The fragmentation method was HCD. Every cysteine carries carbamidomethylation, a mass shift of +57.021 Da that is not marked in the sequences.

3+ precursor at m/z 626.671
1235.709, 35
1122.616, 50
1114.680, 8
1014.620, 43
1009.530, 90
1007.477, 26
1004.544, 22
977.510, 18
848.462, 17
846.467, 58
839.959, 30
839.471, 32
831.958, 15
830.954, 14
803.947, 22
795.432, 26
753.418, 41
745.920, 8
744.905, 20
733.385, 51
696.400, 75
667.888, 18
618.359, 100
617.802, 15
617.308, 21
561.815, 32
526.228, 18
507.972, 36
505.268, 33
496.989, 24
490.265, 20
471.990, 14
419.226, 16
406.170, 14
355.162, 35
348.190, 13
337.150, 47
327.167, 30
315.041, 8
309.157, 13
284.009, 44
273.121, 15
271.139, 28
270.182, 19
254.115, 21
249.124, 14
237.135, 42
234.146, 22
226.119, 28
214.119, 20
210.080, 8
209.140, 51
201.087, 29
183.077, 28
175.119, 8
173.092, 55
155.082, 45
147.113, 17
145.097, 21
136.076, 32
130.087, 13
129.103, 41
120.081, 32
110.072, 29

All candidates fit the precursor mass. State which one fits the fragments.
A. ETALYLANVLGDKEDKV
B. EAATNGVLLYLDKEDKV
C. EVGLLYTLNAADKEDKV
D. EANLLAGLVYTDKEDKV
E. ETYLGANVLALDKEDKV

Option B: EAATNGVLLYLDKEDKV. Count the b and y ions that match: 1 for A, 14 for B, 1 for C, 3 for D and 2 for E.

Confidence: 0.90
Matched peaks: y4 = 490.265 | y6 = 733.385 | y7 = 846.467 | y8 = 1009.530 | y8^2+ = 505.268 | y9 = 1122.616 | y9^2+ = 561.815 | y10 = 1235.709 | y10^2+ = 618.359 | y11^2+ = 667.888 | y12^2+ = 696.400 | y13^2+ = 753.418 | y14^2+ = 803.947 | y15^2+ = 839.471 | b2 = 201.087 | y13-NH3^2+ = 744.905 | y14-NH3^2+ = 795.432 | y15-NH3^2+ = 830.954 | b2-H2O = 183.077 | b3-H2O = 254.115 | b4-H2O = 355.162 | b6-H2O = 526.228 | a2 = 173.092 | int GVL = 270.182 | int TNG = 273.121 | Imm-Y = 136.076